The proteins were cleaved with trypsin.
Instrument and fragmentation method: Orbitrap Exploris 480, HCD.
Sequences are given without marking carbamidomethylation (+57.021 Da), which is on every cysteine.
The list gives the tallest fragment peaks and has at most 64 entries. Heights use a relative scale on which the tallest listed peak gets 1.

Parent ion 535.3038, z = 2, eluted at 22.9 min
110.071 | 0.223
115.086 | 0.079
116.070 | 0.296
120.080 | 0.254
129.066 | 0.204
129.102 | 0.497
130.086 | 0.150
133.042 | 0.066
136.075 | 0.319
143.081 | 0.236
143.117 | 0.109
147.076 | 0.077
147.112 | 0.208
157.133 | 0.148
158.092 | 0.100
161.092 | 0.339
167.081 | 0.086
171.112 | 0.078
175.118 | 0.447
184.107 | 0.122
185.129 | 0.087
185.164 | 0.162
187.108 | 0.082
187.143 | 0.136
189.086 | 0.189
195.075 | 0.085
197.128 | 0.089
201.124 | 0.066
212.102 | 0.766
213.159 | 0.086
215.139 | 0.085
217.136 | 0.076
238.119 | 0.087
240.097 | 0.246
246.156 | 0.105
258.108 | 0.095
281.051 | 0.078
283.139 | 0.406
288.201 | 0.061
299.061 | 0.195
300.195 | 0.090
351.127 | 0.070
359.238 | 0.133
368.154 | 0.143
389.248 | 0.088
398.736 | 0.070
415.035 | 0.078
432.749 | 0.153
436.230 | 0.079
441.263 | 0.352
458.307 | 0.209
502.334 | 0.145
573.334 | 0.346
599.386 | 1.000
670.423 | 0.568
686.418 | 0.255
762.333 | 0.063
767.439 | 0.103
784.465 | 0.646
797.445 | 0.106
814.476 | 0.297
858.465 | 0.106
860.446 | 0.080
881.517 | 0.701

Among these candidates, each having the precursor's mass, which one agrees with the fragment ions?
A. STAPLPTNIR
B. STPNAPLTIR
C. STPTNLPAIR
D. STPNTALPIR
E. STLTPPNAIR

STPNAPLTIR (B).

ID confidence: 99%
Identified fragments:
158.092  y1-NH3
161.092  a2
175.118  y1
189.086  b2
283.139  internal-PNA
288.201  y2
300.195  y5^2
389.248  y3
432.749  y8-NH3^2
441.263  y8^2
502.334  y4
599.386  y5
670.423  y6
767.439  y7-NH3
784.465  y7
881.517  y8